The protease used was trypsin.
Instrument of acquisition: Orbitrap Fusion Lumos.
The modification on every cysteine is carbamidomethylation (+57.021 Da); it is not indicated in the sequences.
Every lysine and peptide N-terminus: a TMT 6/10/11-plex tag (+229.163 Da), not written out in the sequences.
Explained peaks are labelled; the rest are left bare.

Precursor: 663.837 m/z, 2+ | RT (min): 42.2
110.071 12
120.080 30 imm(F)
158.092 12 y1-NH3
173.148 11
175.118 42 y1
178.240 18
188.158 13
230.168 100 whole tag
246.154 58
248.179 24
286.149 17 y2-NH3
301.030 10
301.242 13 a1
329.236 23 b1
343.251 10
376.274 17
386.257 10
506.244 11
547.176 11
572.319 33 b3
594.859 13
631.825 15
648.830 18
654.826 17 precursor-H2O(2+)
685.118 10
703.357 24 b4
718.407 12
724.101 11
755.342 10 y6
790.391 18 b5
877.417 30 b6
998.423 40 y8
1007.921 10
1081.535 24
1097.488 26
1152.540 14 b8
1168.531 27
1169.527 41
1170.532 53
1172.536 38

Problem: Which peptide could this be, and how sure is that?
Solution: VNEMSSFQR, probability 0.99

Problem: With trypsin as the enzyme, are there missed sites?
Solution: The peptide contains none.